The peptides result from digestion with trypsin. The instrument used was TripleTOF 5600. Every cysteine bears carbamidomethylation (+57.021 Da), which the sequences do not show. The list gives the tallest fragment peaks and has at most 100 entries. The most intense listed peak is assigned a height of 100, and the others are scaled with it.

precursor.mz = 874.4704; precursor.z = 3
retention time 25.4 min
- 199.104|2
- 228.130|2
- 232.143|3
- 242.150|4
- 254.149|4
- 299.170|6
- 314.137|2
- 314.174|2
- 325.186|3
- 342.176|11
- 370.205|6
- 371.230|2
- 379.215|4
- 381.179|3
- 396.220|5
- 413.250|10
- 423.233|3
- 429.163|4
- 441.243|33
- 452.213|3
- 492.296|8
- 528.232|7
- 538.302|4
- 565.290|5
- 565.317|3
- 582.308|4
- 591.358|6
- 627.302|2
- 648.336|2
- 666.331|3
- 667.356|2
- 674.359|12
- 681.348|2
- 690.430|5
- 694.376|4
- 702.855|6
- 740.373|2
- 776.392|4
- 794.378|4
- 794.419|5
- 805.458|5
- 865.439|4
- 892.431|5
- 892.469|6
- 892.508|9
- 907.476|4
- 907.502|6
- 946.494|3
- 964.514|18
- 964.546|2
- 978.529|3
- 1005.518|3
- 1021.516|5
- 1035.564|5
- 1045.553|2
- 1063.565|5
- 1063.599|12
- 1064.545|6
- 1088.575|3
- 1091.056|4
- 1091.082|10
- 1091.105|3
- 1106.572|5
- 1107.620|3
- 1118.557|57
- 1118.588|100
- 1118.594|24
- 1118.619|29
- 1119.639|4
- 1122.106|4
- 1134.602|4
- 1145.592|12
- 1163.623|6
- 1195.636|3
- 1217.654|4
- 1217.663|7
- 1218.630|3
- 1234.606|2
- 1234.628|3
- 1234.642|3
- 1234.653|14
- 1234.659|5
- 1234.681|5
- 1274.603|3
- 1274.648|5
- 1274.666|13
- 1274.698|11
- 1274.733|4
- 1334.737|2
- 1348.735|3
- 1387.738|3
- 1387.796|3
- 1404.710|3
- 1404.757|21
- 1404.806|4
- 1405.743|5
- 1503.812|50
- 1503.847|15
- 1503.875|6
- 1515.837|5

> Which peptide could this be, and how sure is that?
AAVGAAPPADALTGALGVPESDVVIFGR (almost certain)

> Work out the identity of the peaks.
y2 232.14, b3 242.15, int. GVP 254.15, b4 299.17, int. PES 314.14, int. DVV 314.17, b5 370.21, y3 379.22, int. PPAD 381.18, a6 413.25, b6-H2O 423.23, int. PESD 429.16, b6 441.24, int. PPADA 452.21, y4 492.30, int. PESDV 528.23, b7 538.30, y5 591.36, int. PESDVV 627.30, y6 690.43, y13++ 694.38, y7 805.46, b11 892.47, b12 1005.52, y9 1021.52, b13-H2O 1088.58, y22++ 1091.08, b13 1106.57, y10 1118.59, b14-H2O 1145.59, b14 1163.62, y11 1217.65, b15 1234.64, y12 1274.67, y13 1387.74, b17 1404.76, b18 1503.81, y15 1515.84

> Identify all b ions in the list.
b3, b4, b5, b6, b7, b11, b12, b13, b14, b15, b17 and b18.

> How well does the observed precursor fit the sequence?
Computed m/z 874.4693, giving +1.3 ppm error.

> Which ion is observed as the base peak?
Peak at m/z 1118.588, assigned y10: the last 10 residues (PESDVVIFGR), charge 1+.

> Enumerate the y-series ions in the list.
y2, y3, y4, y5, y6, y7, y9, y10, y11, y12, y13, y15 and y22.